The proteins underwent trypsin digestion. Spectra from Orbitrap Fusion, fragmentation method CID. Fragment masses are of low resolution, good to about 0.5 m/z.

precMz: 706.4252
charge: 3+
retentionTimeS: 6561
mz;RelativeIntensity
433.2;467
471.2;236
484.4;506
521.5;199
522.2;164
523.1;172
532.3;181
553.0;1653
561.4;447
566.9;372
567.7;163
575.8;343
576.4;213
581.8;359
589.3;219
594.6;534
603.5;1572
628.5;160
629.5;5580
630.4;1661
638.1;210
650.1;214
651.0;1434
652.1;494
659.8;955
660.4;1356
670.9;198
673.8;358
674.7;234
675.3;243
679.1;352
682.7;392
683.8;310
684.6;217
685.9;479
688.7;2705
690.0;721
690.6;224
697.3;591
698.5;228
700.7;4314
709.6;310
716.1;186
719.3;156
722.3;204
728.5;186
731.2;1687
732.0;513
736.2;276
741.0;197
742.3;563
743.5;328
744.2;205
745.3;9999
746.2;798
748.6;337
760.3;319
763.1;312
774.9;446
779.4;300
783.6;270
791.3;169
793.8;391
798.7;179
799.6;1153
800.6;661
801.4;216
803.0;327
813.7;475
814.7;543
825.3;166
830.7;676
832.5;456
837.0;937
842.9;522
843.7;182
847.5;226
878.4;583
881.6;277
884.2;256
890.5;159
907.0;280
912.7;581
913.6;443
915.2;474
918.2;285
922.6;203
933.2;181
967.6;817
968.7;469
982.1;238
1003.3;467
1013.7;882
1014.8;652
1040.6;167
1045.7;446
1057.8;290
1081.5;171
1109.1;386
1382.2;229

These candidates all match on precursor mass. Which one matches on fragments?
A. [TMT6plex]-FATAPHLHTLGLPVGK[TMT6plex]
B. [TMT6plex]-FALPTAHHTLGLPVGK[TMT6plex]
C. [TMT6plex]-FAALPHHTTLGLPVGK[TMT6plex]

Option B, [TMT6plex]-FALPTAHHTLGLPVGK[TMT6plex]. Matched ions (b and y): 18 for A, 20 for B and 16 for C.

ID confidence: secure
Ion assignments: 433.2 is y_2; 629.5 is y_4; 799.6 is y_6; 912.7 is y_7; 1013.7 is y_8; 561.4 is b_3; 967.6 is b_7; 553.0 is b_8 2+; 603.5 is b_9 2+; 659.8 is b_10 2+; 688.7 is b_11 2+; 745.3 is b_12 2+; 651.0 is b_10-H2O 2+; 700.7 is parent-H2O 3+; 630.4 is y_4 M+1; 800.6 is y_6 M+1; 968.7 is b_7 M+1; 1014.8 is y_8 M+1